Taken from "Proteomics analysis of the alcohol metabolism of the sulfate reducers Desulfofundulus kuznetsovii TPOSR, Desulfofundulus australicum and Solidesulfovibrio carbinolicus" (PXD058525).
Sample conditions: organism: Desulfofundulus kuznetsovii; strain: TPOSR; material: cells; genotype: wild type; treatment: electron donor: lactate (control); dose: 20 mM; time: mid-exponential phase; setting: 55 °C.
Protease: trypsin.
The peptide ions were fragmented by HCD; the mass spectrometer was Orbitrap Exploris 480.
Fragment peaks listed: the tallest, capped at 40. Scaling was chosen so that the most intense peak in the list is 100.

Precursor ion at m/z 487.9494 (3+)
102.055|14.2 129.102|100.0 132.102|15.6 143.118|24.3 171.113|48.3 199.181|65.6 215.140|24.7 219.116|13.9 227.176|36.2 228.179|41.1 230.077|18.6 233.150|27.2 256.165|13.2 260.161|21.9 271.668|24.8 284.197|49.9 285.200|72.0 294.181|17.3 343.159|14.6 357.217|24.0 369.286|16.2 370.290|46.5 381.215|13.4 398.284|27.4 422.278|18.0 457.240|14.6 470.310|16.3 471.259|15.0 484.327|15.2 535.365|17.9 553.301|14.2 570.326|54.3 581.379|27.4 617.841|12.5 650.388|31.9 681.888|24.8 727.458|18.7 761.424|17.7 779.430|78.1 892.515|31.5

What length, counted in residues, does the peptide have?
12 residues.

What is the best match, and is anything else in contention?
#1 VKDNIIEDIKFK: 99%

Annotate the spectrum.
294.18 is y2, 422.28 is y3, 535.37 is y4, 650.39 is y5, 779.43 is y6, 892.52 is y7, 617.84 is y10++, 681.89 is y11++, 457.24 is b4, 570.33 is b5, 129.10 is y1-H2O, 761.42 is y6-H2O, 381.22 is y6-H2O++, 553.30 is b5-NH3, 343.16 is DNI internal, 471.26 is KDNI internal, 102.06 is imm(E)

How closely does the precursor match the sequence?
The mass error is +1.7 ppm, as the calculated m/z is 487.9486.